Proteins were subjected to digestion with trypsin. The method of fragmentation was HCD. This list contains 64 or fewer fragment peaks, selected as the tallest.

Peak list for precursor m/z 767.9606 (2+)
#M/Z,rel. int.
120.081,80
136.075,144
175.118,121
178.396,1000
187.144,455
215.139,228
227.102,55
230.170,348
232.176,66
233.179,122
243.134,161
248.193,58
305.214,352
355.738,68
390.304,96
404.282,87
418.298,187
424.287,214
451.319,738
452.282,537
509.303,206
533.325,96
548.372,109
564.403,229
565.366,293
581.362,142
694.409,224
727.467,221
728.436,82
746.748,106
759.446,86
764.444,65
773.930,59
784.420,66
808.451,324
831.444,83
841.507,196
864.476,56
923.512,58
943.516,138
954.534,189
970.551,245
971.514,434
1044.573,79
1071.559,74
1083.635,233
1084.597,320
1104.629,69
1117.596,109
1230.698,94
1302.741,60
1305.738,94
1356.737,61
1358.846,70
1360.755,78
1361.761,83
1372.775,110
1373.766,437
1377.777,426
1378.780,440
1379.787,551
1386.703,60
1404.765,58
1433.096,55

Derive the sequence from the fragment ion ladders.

Precursor m/z = 767.9606, charge = 2+, neutral mass = 1533.907 Da.

y ions: C-terminus first, starting mass water plus a proton (19.018):
y1 451.319: +432.301 = K(+304.21)
y2 564.403: +113.084 = L/I
y3 727.467: +163.064 = Y
y4 841.507: +114.040 = N
y5 970.551: +129.044 = E
y6 1083.635: +113.084 = L/I
What remains between the final y ion and the whole peptide (MH+)? 451.28 = F with the terminal +304.21

b series, N-terminal end first, starting from the mass of a proton (1.007):
b1 452.282: +451.275 = F with the terminal +304.21
b2 565.366: +113.084 = L/I
b3 694.409: +129.043 = E
b4 808.451: +114.042 = N
b5 971.514: +163.063 = Y
b6 1084.597: +113.083 = L/I
From the end of the b ladder to the whole peptide (MH+, less water): 432.31 = K(+304.21)

Matched peptide: [TMTpro]-FIENYLK[TMTpro]. Calculated mass: 1533.905 Da. The mass differences alone cannot distinguish L from I.

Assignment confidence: 99%
What each peak is: 451.319 = y1, 564.403 = y2, 727.467 = y3, 841.507 = y4, 970.551 = y5, 1083.635 = y6, 452.282 = b1, 565.366 = b2, 694.409 = b3, 808.451 = b4, 971.514 = b5, 1084.597 = b6, 424.287 = a1, 943.516 = a5, 759.446 = prec-NH3 2+, 120.081 = F immonium, 136.075 = Y immonium, 305.214 = tag ion